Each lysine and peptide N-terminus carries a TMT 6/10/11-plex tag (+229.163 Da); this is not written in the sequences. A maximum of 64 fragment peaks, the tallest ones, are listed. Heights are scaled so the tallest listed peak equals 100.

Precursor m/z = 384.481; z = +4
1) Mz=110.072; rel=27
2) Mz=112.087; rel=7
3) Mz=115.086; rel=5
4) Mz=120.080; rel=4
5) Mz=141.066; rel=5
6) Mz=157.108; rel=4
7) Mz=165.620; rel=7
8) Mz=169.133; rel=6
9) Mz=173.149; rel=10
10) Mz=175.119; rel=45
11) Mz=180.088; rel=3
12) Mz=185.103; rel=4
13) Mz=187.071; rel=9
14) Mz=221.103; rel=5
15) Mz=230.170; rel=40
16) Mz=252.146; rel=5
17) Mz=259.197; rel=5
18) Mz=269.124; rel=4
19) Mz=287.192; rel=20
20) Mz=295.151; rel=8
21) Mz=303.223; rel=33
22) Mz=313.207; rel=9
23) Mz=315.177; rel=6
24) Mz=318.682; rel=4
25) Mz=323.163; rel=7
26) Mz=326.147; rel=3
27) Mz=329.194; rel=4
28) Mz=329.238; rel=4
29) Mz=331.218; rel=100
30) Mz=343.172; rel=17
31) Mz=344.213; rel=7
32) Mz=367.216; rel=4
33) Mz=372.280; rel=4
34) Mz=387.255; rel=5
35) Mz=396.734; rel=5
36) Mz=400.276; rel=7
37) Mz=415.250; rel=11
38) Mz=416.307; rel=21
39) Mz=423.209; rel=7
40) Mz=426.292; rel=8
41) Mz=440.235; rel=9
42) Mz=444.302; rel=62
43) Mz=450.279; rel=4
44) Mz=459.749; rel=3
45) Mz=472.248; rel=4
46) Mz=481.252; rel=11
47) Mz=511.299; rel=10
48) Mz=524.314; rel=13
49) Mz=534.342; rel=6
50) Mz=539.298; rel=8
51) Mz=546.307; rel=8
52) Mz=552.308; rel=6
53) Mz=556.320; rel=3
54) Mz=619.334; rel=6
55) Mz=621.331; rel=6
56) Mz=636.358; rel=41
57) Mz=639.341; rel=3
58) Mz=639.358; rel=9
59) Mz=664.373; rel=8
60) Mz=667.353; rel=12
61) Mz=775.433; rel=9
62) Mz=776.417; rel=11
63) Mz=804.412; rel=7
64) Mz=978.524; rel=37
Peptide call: TLLGERPVQHR, probability 99%
PTMs: only the fixed ones
Formula: C64[13C]4H116N21[15N]O18
Cleavages seen: 7 of 10
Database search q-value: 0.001
Precursor neutral mass: 1533.895 Da
Termini: one end was not made by the enzyme
Order not shown by the fragments: G4-E5, P7-V8, Q9-H10
Peak identities:
1) Mz=110.072; rel=27; label=H immonium
2) Mz=112.087; rel=7; label=R-NH3 immonium
3) Mz=115.086; rel=5; label=unassigned
4) Mz=120.080; rel=4; label=unassigned
5) Mz=141.066; rel=5; label=unassigned
6) Mz=157.108; rel=4; label=y(1)-H2O
7) Mz=165.620; rel=7; label=unassigned
8) Mz=169.133; rel=6; label=unassigned
9) Mz=173.149; rel=10; label=unassigned
10) Mz=175.119; rel=45; label=y(1)
11) Mz=180.088; rel=3; label=unassigned
12) Mz=185.103; rel=4; label=unassigned
13) Mz=187.071; rel=9; label=int. GE
14) Mz=221.103; rel=5; label=unassigned
15) Mz=230.170; rel=40; label=intact tag
16) Mz=252.146; rel=5; label=unassigned
17) Mz=259.197; rel=5; label=unassigned
18) Mz=269.124; rel=4; label=unassigned
19) Mz=287.192; rel=20; label=unassigned
20) Mz=295.151; rel=8; label=y(2)-NH3
21) Mz=303.223; rel=33; label=a(1)
22) Mz=313.207; rel=9; label=unassigned
23) Mz=315.177; rel=6; label=unassigned
24) Mz=318.682; rel=4; label=y(5) 2+
25) Mz=323.163; rel=7; label=unassigned
26) Mz=326.147; rel=3; label=unassigned
27) Mz=329.194; rel=4; label=unassigned
28) Mz=329.238; rel=4; label=unassigned
29) Mz=331.218; rel=100; label=b(1)
30) Mz=343.172; rel=17; label=int. GER
31) Mz=344.213; rel=7; label=unassigned
32) Mz=367.216; rel=4; label=unassigned
33) Mz=372.280; rel=4; label=unassigned
34) Mz=387.255; rel=5; label=unassigned
35) Mz=396.734; rel=5; label=y(6) 2+
36) Mz=400.276; rel=7; label=unassigned
37) Mz=415.250; rel=11; label=unassigned
38) Mz=416.307; rel=21; label=a(2)
39) Mz=423.209; rel=7; label=y(3)-NH3
40) Mz=426.292; rel=8; label=b(2)-H2O
41) Mz=440.235; rel=9; label=y(3)
42) Mz=444.302; rel=62; label=b(2)
43) Mz=450.279; rel=4; label=b(6) 2+
44) Mz=459.749; rel=3; label=unassigned
45) Mz=472.248; rel=4; label=unassigned
46) Mz=481.252; rel=11; label=y(8)-NH3 2+
47) Mz=511.299; rel=10; label=unassigned
48) Mz=524.314; rel=13; label=unassigned
49) Mz=534.342; rel=6; label=unassigned
50) Mz=539.298; rel=8; label=unassigned
51) Mz=546.307; rel=8; label=y(9) 2+
52) Mz=552.308; rel=6; label=unassigned
53) Mz=556.320; rel=3; label=unassigned
54) Mz=619.334; rel=6; label=y(5)-NH3
55) Mz=621.331; rel=6; label=unassigned
56) Mz=636.358; rel=41; label=y(5)
57) Mz=639.341; rel=3; label=unassigned
58) Mz=639.358; rel=9; label=unassigned
59) Mz=664.373; rel=8; label=unassigned
60) Mz=667.353; rel=12; label=unassigned
61) Mz=775.433; rel=9; label=y(6)-NH3
62) Mz=776.417; rel=11; label=unassigned
63) Mz=804.412; rel=7; label=unassigned
64) Mz=978.524; rel=37; label=y(8)

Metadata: The sample originates from Canis lupus familiaris. Recorded for this sample: strain: MDCK-II. Digested with trypsin. Instrument = Orbitrap Fusion Lumos.